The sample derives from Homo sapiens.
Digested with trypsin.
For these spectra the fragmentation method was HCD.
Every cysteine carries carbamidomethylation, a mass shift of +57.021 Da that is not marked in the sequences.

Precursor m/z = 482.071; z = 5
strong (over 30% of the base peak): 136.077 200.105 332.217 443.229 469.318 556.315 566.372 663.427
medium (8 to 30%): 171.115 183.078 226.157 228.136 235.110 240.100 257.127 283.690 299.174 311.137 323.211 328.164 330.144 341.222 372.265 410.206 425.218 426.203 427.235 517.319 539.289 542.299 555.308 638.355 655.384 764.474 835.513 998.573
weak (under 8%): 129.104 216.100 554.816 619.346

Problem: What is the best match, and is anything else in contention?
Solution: INSQLVAQQVAQQYATPPPPKK, 0.99

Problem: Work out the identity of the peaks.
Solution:
663.427 → y(6)
566.372 → y(5)
332.217 → y(6)^2
469.318 → y(4)
136.077 → imm(Y)
556.315 → b(5)
443.229 → b(4)
200.105 → internal AQ
655.384 → b(6)
228.136 → b(2)
328.164 → internal AQQ
427.235 → internal VAQQ
764.474 → y(7)
323.211 → internal PPK
372.265 → y(3)
835.513 → y(8)
539.289 → b(5)-NH3
257.127 → internal QQ
330.144 → internal NSQ
425.218 → b(4)-H2O
555.308 → y(10)-NH3^2
426.203 → b(4)-NH3
998.573 → y(9)
235.110 → internal YA
299.174 → internal VAQ
171.115 → internal VA
226.157 → internal PK
283.690 → y(5)^2
638.355 → b(6)-NH3
341.222 → internal QLV
517.319 → internal PPPPK
554.816 → y(10)-H2O^2
129.104 → y(1)-H2O
216.100 → internal SQ

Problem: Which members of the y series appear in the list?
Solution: y3, y4, y5, y6, y7, y8 and y9.

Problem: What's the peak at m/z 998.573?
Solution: Peak m/z 998.573 -> y(9): the last 9 residues (YATPPPPKK), charge 1+.

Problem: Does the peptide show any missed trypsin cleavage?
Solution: 1, namely after K21.